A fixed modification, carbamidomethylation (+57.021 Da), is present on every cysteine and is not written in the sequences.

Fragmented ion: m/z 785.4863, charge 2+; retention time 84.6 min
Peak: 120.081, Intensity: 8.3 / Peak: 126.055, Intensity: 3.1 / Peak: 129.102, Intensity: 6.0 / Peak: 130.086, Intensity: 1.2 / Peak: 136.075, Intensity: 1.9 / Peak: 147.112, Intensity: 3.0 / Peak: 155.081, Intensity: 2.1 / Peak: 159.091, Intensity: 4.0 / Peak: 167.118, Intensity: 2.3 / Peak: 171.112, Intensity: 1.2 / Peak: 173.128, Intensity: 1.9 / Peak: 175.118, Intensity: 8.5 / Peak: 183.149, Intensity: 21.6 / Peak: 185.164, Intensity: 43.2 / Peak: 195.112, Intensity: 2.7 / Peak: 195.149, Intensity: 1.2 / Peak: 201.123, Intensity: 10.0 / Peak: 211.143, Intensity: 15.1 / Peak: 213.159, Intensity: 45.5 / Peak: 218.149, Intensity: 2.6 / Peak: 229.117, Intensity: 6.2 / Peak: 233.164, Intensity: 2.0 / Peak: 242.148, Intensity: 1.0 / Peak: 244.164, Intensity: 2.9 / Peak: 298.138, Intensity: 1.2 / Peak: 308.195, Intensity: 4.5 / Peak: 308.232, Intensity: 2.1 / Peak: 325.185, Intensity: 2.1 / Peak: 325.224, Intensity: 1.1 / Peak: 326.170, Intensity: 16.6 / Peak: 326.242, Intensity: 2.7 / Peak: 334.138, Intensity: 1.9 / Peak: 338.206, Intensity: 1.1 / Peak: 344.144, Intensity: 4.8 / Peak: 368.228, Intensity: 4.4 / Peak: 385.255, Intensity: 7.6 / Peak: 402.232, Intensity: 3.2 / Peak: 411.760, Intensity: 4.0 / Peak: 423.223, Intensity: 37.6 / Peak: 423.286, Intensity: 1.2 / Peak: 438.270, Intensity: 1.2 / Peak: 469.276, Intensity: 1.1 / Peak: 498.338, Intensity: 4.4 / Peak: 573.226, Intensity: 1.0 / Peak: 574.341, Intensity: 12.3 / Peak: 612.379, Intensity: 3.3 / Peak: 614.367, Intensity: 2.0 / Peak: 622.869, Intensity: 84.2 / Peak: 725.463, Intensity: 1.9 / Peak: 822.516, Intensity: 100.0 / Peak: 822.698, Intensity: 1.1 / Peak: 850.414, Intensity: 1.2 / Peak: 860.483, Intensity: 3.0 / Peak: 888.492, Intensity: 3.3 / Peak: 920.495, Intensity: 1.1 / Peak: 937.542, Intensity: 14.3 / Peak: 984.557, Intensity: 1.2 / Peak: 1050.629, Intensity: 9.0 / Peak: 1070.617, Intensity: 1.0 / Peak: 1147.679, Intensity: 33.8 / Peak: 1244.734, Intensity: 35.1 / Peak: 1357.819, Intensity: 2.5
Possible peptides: {"LVLPPLDPLNLPLR": "99%"}
Modified residues: none; Molecular formula: C75H128N18O18; Error: -4.7 ppm; Explained intensity: 88%; Backbone bonds with an ion: 11 of 13; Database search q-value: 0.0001; Protein match: Superkiller complex protein 2 (Skic2, Q6NZR5); Species: Mus musculus; Neutral mass: 1568.958 Da; Order taken from the database: L1-V2, P12-L13
Interpreted peaks:
167.118,int PP-CO
175.118,y1
183.149,int LP-CO
185.164,a2
195.112,int PP
195.149,b2-H2O
201.123,int LD-CO
211.143,int LP
213.159,b2
229.117,int LD
308.195,int LPP
308.232,b3-H2O
325.185,int PLN
326.170,int PLD
326.242,b3
368.228,y3-NH3
385.255,y3
411.760,y7 2+
423.223,int PPLD
438.270,int PLNL
469.276,y8 2+
498.338,y4
574.341,y10 2+
612.379,y5
622.869,y11 2+
725.463,y6
822.516,y7
937.542,y8
1050.629,y9
1147.679,y10
1244.734,y11
1357.819,y12

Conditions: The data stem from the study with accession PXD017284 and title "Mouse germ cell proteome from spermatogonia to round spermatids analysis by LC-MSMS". The biological source of the sample is Mus musculus. The sample: material: male germ cells; fraction: fraction 5. Digested with trypsin. MS2 spectra: HCD, acquired on Q Exactive HF.